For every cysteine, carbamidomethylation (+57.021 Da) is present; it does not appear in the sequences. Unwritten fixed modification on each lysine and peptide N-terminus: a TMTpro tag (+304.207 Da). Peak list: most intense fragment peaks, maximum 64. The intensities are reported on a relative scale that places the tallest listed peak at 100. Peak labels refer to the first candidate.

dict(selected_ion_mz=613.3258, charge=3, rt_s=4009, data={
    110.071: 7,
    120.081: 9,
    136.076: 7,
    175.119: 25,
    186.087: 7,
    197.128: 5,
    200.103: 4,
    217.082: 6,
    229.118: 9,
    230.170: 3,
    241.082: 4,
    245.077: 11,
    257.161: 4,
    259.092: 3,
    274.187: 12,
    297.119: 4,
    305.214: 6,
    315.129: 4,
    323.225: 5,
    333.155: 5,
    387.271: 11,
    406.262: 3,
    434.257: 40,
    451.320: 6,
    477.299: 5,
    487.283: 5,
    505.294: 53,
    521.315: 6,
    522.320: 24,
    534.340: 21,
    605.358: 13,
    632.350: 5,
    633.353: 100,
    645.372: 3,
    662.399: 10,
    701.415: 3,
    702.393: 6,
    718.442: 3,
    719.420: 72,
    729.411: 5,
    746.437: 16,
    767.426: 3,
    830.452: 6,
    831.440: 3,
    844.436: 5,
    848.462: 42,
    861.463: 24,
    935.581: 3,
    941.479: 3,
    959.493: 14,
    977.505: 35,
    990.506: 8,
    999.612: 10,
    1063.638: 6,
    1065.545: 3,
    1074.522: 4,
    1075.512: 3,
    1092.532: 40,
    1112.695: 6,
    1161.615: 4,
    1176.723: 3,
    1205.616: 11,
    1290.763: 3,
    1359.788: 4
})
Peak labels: 175.119 is y1+; 274.187 is y2+; 387.271 is y3+; 534.340 is y4+; 662.399 is y5+; 719.420 is y6+; 848.462 is y7+; 977.505 is y8+; 1092.532 is y9+; 1205.616 is y10+; 434.257 is b1+; 505.294 is b2+; 633.353 is b3+; 746.437 is b4+; 861.463 is b5+; 990.506 is b6+; 257.161 is y2-NH3+; 645.372 is y5-NH3+; 702.393 is y6-NH3+; 830.452 is y7-H2O+; 831.440 is y7-NH3+; 959.493 is y8-H2O+; 1074.522 is y9-H2O+; 1075.512 is y9-NH3+; 487.283 is b2-H2O+; 729.411 is b4-NH3+; 844.436 is b5-NH3+; 406.262 is a1+; 477.299 is a2+; 605.358 is a3+; 718.442 is a4+; 186.087 is int. GQ; 200.103 is int. AQ; 217.082 is int. DE-CO; 229.118 is int. LD; 241.082 is int. EE-H2O; 245.077 is int. DE; 259.092 is int. EE; 297.119 is int. EGQ-H2O; 315.129 is int. EGQ; 333.155 is int. GQF; 120.081 is immonium F; 305.214 is tag ion
Ranked matches:
1) EAQLDEEGQFLVR | 99%
Chemical formula: C74[13C]7H129N19[15N]2O27; Calculated mass: 1836.9542 Da; Bonds covered: 12 of 12; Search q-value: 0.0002; Observed mass: 1836.956 Da; Residues the ladder does not order: none

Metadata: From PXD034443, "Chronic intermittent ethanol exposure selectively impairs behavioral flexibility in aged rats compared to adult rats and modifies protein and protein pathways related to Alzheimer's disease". Source organism: Rattus norvegicus. Experimental condition: material: hippocampus; time: aged (70 weeks old at start); tmt mix: ethanol gavage and water gavage rats; fraction: 10. Digestion protease: trypsin. Analysis was carried out on Q Exactive HF.